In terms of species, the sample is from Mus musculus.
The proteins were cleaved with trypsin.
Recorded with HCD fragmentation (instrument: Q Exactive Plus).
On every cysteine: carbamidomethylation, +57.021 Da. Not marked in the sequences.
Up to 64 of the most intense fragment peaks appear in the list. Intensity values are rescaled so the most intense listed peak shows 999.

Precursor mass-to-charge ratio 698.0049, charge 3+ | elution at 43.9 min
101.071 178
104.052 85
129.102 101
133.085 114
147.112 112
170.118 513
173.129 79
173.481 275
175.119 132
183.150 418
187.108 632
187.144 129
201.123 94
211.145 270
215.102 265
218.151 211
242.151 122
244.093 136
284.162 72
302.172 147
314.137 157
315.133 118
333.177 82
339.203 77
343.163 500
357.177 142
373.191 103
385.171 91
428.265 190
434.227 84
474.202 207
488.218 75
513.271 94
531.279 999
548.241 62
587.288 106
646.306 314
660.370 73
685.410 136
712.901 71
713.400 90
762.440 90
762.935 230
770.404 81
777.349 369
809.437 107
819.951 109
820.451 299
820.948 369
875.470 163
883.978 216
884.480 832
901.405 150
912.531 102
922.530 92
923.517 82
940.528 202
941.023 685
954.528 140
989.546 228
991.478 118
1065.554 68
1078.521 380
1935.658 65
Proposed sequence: DVQMLQDAISK[+86.0368]MDPTDAK
P(correct): 90%
Modifications: hydroxyisobutyrylation on K11 | Chemical formula: C87H146N22O33S2 | Monoisotopic mass: 2090.9864 Da | Bond coverage: 14 of 17 | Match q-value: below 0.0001 | Neutral mass: 2090.993 Da | Residues the ladder does not order: D1-V2, Q6-A8
Annotated peaks: 101.071 is imm(Q), 104.052 is imm(M), 129.102 is y1-H2O, 147.112 is y1, 187.108 is a2, 201.123 is y2-NH3, 215.102 is b2, 218.151 is y2, 314.137 is DPT internal, 315.133 is QDA internal, 333.177 is y3, 343.163 is b3, 357.177 is LQD internal, 373.191 is QML internal, 385.171 is PTDA internal, 434.227 is y4, 474.202 is b4, 488.218 is MLQD internal, 513.271 is y5-H2O, 531.279 is y5, 548.241 is SK[+86.0368]MD internal, 587.288 is b5, 646.306 is y6, 777.349 is y7, 901.405 is b8, 991.478 is y8, 1078.521 is y9